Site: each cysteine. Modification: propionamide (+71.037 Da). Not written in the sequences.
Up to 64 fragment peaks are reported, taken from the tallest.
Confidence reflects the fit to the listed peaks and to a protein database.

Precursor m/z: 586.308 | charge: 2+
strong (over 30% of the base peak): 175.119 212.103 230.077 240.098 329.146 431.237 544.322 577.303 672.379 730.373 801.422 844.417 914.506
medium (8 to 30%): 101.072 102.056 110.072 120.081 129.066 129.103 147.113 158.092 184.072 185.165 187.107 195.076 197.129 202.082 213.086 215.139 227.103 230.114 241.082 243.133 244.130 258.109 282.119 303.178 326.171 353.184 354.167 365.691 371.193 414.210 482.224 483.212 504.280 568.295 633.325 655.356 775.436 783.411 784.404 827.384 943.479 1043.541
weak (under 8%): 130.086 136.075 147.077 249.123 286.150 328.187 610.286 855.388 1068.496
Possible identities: {"QELEQIQQR": 0.99}
PTMs: none | Cleavages seen: 8 of 8 | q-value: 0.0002
Marked peaks:
mz,ion
175.119,y1 +R
303.178,y2 +Q
431.237,y3 +Q
544.322,y4 +I
672.379,y5 +Q
801.422,y6 +E
914.506,y7 +L
1043.541,y8 +E
258.109,b2 +QE
371.193,b3 +L
158.092,y1-NH3
286.150,y2-NH3
414.210,y3-NH3
655.356,y5-NH3
783.411,y6-H2O
240.098,b2-H2O
241.082,b2-NH3
353.184,b3-H2O
354.167,b3-NH3
482.224,b4-H2O
483.212,b4-NH3
610.286,b5-H2O
101.072,a1
230.114,a2
577.303,precursor-H2O²⁺
215.139,internal-EL-CO
243.133,internal-EL
102.056,imm E
Likely also present: NDVNPEITDR, charge 2, m/z 586.78; its peaks: b2 230.077, b3 329.146, y4 504.280, y5 633.325, y6 730.373, y7 844.417, y8 943.479

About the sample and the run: The enzyme used for digestion was trypsin. Instrument of acquisition: Q Exactive.